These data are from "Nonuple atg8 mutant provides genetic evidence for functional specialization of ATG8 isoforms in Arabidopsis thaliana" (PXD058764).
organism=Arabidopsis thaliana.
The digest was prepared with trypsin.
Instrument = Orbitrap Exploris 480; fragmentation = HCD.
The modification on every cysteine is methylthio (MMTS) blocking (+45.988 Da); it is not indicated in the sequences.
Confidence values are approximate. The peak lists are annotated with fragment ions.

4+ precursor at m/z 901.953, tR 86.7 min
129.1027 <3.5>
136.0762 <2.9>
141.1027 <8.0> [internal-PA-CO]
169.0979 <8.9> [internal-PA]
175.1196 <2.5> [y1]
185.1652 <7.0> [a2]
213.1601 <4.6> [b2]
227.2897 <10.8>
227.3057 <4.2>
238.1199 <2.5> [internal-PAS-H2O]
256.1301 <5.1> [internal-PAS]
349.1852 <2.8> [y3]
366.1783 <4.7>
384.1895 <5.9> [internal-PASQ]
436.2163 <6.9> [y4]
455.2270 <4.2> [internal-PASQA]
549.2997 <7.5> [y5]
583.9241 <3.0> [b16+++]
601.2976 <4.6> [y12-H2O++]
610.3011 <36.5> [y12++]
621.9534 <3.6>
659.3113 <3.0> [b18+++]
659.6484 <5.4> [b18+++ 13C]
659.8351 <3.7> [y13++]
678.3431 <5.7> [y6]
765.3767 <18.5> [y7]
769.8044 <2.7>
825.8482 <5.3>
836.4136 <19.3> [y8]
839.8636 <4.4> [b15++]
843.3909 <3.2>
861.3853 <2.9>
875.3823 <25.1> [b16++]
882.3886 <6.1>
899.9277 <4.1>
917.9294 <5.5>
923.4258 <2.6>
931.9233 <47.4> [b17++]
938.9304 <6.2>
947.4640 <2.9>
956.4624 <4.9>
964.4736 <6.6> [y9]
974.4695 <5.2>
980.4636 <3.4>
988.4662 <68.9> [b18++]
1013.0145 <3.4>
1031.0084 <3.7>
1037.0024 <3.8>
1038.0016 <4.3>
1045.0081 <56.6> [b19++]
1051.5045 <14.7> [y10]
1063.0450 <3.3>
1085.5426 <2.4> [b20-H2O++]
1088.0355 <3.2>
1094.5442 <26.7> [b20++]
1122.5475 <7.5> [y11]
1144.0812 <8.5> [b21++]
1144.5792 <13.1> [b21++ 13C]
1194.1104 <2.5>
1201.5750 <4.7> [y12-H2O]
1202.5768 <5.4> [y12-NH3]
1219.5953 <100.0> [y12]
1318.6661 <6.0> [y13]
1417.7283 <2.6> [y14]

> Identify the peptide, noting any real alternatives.
#1 IVDDSM[+15.9949]IGEHAQHNDAILLVVVPASQASEISSSR (99%)